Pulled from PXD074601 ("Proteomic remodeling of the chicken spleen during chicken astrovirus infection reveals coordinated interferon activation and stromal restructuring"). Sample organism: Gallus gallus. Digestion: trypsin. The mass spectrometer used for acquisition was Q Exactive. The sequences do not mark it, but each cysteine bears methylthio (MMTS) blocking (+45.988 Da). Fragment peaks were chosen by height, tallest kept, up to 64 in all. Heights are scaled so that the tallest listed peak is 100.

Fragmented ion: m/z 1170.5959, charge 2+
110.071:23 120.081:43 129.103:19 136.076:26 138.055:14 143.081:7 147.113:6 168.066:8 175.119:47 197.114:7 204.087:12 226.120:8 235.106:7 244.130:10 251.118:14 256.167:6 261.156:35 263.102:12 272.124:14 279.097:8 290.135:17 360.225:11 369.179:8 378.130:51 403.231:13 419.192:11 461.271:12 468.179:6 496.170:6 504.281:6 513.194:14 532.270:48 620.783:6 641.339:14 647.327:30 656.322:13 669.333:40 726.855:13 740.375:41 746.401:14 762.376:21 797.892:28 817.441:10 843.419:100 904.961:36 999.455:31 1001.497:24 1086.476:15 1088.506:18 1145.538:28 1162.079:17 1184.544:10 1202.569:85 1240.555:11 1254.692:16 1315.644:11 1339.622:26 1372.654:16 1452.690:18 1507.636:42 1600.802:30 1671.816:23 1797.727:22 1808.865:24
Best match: AAEFLHAGSDSPGVLAAVDATVNK (0.99)
Mods: none; Monoisotopic mass: 2339.1757 Da; Share of listed intensity explained: 51%; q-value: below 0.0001; Organism: Gallus gallus; Measured neutral mass: 2339.177 Da; Stretches of unproven order: G8-D10, P12-G13
Fragment ions: {"y_1": 147.113, "y_2": 261.156, "y_3": 360.225, "y_4": 461.271, "y_6": 647.327, "y_7": 746.401, "y_8": 817.441, "y_13": 1254.692, "y_17": 1600.802, "b_2": 143.081, "b_3": 272.124, "b_4": 419.192, "b_5": 532.270, "b_6": 669.333, "b_7": 740.375, "b_10": 999.455, "b_11": 1086.476, "b_13": 1240.555, "b_13 2+": 620.783, "b_14": 1339.622, "b_15": 1452.690, "b_15 2+": 726.855, "b_16 2+": 762.376, "b_17 2+": 797.892, "b_19": 1808.865, "b_19 2+": 904.961, "y_1-H2O": 129.103, "a_3": 244.130, "a_5": 504.281, "a_6": 641.339, "precursor-NH3 2+": 1162.079, "LAA internal": 256.167, "H immonium": 110.071, "F immonium": 120.081}